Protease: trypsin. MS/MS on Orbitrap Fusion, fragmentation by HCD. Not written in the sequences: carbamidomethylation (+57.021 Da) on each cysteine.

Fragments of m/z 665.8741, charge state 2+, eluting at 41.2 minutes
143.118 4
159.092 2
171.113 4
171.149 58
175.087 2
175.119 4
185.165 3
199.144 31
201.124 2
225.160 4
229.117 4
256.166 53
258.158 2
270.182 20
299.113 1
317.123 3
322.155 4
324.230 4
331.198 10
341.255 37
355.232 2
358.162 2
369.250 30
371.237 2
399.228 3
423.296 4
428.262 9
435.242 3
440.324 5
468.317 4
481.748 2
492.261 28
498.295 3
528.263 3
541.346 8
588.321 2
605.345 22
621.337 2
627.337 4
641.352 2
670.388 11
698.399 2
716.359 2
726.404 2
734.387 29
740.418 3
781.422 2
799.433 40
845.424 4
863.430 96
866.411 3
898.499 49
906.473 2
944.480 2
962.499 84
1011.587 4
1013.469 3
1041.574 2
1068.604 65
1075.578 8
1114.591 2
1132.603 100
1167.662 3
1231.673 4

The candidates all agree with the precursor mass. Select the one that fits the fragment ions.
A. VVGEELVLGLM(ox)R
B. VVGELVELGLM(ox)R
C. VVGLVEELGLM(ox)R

C, namely VVGLVEELGLM(ox)R. Matching the b and y ions to the spectrum gives 12 for A, 13 for B and 17 for C.

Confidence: 99%
Assignments: internal GL-CO at 143.118, internal GL at 171.113, a2 at 171.149, y1 at 175.119, b2 at 199.144, internal VE-CO at 201.124, internal VE at 229.117, b3 at 256.166, y2-CH4SO at 258.158, internal VGL at 270.182, y2 at 322.155, a4 at 341.255, internal VEE at 358.162, b4 at 369.250, y4-CH4SO at 428.262, y3 at 435.242, a5 at 440.324, b5 at 468.317, y8++ at 481.748, y4 at 492.261, y5-CH4SO at 541.346, y5-NH3 at 588.321, y5 at 605.345, y6-CH4SO at 670.388, b7 at 726.404, y6 at 734.387, y7-CH4SO at 799.433, y7-H2O at 845.424, y7 at 863.430, y8-CH4SO at 898.499, y8-H2O at 944.480, y8 at 962.499, y9-CH4SO at 1011.587, y10-CH4SO at 1068.604, y9 at 1075.578, y10-H2O at 1114.591, y10 at 1132.603, y11 at 1231.673